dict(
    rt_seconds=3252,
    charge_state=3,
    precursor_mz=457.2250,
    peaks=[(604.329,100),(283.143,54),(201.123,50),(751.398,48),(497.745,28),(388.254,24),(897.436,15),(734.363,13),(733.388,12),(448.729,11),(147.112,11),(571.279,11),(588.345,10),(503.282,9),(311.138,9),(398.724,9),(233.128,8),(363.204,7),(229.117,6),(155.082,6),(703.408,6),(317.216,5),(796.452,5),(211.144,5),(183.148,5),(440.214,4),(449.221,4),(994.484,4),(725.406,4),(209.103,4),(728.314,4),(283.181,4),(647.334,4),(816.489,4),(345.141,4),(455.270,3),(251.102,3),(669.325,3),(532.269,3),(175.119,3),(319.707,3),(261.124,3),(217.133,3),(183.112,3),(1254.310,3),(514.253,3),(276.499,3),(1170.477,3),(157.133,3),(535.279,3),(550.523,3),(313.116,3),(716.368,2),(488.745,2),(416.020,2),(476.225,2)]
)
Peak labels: 147.11: y1 +K; 647.33: y5; 734.36: y6 +S; 897.44: y7 +Y; 449.22: y7++; 994.48: y8 +P; 497.75: y8++; 571.28: y9++ +F; 229.12: b2 +DI; 440.21: y7-H2O++; 488.75: y8-H2O++; 201.12: a2
Proposed peptide: DIFPYSENKEK
Est. probability: 0.99
Modified residues: none
Molecular formula: C62H92N14O21
Monoisotopic mass: 1368.6561 Da
Explained intensity: 27%
Cleavages seen: 6 of 10
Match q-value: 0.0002
Observed mass: 1368.653 Da
Likely interfering peptide: YFTDAGLK, 2+, precursor 457.73. Ions: 311.14: b2; 317.22: y3; 388.25: y4; 503.28: y5; 604.33: y6; 751.40: y7

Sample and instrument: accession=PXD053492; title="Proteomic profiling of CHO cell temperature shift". The sample was obtained from Cricetulus griseus. Sample details: strain: CHO-K1 (monoclonal antibody producing); material: cells; medium: SFM-II; treatment: temperature shift to 31 °C. Proteolysis was carried out with trypsin. The peptide ions were fragmented by HCD; the mass spectrometer was Orbitrap Eclipse.